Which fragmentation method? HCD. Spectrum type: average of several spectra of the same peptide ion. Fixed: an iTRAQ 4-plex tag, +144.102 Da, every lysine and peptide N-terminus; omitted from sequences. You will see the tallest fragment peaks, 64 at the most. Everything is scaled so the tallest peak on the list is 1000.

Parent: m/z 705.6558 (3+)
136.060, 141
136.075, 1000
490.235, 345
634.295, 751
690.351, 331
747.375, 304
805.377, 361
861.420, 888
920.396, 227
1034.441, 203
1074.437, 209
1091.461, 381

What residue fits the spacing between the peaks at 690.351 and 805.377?
Between the peaks lies a gap of 115.026, matching aspartate (D), for which the residue mass is 115.027.

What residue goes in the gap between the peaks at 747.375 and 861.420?
gap=114.045; residue=asparagine (N); residue mass=114.043

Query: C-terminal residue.
The residue is arginine (R).

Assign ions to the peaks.
ion	m/z
y4	490.235
y6 +SL	690.351
y7 +D	805.377
y8 +D	920.396
y9 +N	1034.441
y10 +G	1091.461
b4	634.295
b5 +L	747.375
b6 +N	861.420
y10-17	1074.437
Y immonium	136.075

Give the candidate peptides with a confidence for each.
  M(+15.99)NLDLNYGNDDSLNNSR, probability 99%

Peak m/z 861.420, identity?
Peak m/z 861.420 -> b6: the first 6 residues (MNLDLN), charge 1+.